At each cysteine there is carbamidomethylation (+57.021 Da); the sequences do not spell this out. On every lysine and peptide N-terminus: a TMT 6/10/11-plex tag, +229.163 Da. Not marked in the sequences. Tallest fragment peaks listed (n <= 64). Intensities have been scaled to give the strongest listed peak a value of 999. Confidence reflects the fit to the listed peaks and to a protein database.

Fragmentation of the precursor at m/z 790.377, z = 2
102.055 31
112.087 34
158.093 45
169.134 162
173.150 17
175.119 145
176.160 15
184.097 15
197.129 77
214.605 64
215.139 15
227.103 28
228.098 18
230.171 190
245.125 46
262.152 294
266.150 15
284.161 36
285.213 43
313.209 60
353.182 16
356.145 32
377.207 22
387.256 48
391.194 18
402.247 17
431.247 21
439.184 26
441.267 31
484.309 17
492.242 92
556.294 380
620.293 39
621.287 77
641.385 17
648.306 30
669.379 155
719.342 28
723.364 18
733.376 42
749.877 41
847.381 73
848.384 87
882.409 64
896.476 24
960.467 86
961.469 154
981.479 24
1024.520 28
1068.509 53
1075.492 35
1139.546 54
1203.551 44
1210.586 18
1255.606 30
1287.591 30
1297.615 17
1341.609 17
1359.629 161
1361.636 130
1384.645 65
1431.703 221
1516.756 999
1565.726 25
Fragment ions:
- y1 +R, 175.119
- y2 +S, 262.152
- y3 +E, 391.194
- y4 +T, 492.242
- y5 +E, 621.287
- y7 +PE, 847.381
- y8 +I, 960.467
- y9 +D, 1075.492
- y10 +Q, 1203.551
- b1 +M(+15.99), 377.207
- b3 +QD, 620.293
- b4 +I, 733.376
- y1-NH3, 158.093
- y2-NH3, 245.125
- b2-CH4SO, 441.267
- b3-CH4SO, 556.294
- b4-CH4SO, 669.379
- b7-CH4SO, 1024.520
- int PEE, 356.145
- imm E, 102.055
- imm R-NH3, 112.087
- whole tag, 230.171
Matches:
1. M(+15.99)QDIPEETESR [high, 99%]
Modifications: oxidation on M1; Chemical formula: C61[13C]4H107N16[15N]O26S; Monoisotopic mass: 1578.7398 Da; Protein: Rho guanine nucleotide exchange factor 2 (ARHGEF2, Q92974); Position in protein: 967-977; Order taken from the database: P5-E6

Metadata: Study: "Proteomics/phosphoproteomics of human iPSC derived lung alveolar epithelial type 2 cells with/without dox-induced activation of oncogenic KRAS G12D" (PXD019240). Biological source: Homo sapiens. Conditions of this sample: strain: iPSC line with NKX2-1 GFP and SFTPC tdTomato reporters; material: iPSC-derived alveolar epithelial type 2 cells; genotype: doxycycline-inducible KRAS G12D in AAVS1; extract: whole proteome; tmt mix: doxycycline vs vehicle. The peptides come from proteins digested with trypsin. The measurements were made on Q Exactive HF-X. Multiply charged fragments may be listed at their singly charged m/z, since the data were charge-deconvoluted.